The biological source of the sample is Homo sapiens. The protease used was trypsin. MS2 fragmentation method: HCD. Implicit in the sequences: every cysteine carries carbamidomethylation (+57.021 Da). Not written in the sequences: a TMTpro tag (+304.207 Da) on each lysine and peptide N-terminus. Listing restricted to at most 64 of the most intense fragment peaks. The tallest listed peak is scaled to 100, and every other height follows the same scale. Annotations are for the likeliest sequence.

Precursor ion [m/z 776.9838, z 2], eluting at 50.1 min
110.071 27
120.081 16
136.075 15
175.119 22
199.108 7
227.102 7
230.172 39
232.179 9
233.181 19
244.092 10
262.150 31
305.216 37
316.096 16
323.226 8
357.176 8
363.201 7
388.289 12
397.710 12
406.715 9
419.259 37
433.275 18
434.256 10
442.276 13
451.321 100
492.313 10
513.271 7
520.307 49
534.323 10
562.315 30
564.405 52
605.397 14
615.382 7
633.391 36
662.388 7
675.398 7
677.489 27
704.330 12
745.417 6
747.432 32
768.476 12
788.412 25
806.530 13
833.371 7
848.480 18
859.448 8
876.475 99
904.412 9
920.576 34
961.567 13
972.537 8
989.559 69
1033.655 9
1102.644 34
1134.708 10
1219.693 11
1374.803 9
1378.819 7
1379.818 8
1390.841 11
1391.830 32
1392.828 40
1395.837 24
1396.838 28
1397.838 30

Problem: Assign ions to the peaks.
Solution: 451.32 -> y1, 876.48 -> b5, 989.56 -> b6, 564.41 -> y2, 520.31 -> b2, 305.22 -> cleaved tag, 419.26 -> b1, 633.39 -> b3, 920.58 -> y5, 1102.64 -> b7, 747.43 -> b4, 677.49 -> y3, 848.48 -> a5, 605.40 -> a3, 806.53 -> y4, 961.57 -> a6, 768.48 -> precursor-NH3++, 244.09 -> internal NE, 492.31 -> a2, 1134.71 -> y7, 1033.66 -> y6, 357.18 -> internal INE, 859.45 -> b5-NH3, 972.54 -> b6-NH3, 615.38 -> b3-H2O

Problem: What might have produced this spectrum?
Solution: NTINEIIK (confident)

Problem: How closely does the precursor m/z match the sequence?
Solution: The computed m/z is 776.9813; the error is therefore +3.2 ppm.

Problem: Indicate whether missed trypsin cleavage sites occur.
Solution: No.

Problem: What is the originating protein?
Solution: Lysophosphatidylcholine acyltransferase 2 (LPCAT2, Q7L5N7), residues 197 to 204.

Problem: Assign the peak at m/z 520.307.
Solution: The peak at m/z 520.307 is the ion b2, which here means the first 2 residues (NT), charge 1+.